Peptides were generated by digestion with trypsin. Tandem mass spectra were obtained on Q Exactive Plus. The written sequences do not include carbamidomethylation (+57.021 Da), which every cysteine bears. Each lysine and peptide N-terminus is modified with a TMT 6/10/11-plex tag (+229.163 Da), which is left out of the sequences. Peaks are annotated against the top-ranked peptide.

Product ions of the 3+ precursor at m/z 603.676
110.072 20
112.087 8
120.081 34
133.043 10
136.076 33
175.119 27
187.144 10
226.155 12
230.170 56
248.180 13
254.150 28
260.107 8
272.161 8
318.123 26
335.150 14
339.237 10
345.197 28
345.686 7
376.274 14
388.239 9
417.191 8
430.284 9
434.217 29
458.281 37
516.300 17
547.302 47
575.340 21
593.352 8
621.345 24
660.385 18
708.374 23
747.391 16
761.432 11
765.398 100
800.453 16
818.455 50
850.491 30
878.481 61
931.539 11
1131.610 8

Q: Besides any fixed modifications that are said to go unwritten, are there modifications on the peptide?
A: No, none to report.

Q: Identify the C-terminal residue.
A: Arginine, written R.

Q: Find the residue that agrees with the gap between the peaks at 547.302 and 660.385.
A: The gap amounts to 113.083; the matching residue is leucine or isoleucine (L/I) at residue mass 113.084.

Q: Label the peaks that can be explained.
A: y1 = 175.119 | y2 = 335.150 | y3 = 434.217 | y4 = 547.302 | y5 = 660.385 | y6 = 761.432 | y7 = 818.455 | y8 = 931.539 | b1 = 345.197 | b2 = 458.281 | b3 = 621.345 | b4 = 708.374 | b5 = 765.398 | b6 = 878.481 | y2-NH3 = 318.123 | y3-NH3 = 417.191 | b5-H2O = 747.391 | a2 = 430.284 | a3 = 593.352 | a6 = 850.491 | int. IGT-H2O = 254.150 | int. VC = 260.107 | int. IGT = 272.161 | imm(R-NH3) = 112.087 | imm(C(cam)) = 133.043 | imm(Y) = 136.076 | whole tag = 230.170

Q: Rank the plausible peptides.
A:
* DLYSGLIGTLIVCR - confident, 99%

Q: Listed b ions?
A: b1, b2, b3, b4, b5 and b6.